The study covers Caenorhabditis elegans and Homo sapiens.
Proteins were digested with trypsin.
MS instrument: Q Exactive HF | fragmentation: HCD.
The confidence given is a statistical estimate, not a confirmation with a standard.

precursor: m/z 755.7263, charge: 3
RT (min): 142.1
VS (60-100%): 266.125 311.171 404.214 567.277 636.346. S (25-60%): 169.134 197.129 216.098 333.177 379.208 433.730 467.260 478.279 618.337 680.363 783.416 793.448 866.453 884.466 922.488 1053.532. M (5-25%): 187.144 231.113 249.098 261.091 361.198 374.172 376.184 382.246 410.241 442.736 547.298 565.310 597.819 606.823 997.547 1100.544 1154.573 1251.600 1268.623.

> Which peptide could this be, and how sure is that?
HQLVSAFTLNTMELIYAGEK, 99%

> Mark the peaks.
- y5, 567.277
- b6, 636.346
- y4, 404.214
- b2, 266.125
- b8-18, 866.453
- y8, 922.488
- b7, 783.416
- y6, 680.363
- y3, 333.177
- b4, 478.279
- b8, 884.466
- y7, 793.448
- y9, 1053.532
- b8-18^2, 433.730
- b3, 379.208
- b6-18, 618.337
- internal-NT, 216.098
- b5-18, 547.298
- b8^2, 442.736
- b11^2, 606.823
- y11, 1268.623
- y10, 1154.573
- b3-18, 361.198
- b2-17, 249.098
- b5, 565.310
- internal-ME, 261.091
- b11-18^2, 597.819
- y11-17, 1251.600
- internal-MEL, 374.172
- b9, 997.547

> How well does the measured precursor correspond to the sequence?
Computed m/z 755.7243, giving +2.6 ppm error.

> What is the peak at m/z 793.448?
The ion observed at m/z 793.448 is y7. It represents the last 7 residues (LIYAGEK), charge 1+.

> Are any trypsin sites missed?
None present.

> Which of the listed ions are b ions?
b2, b3, b4, b5, b6, b7, b8, b9 and b11.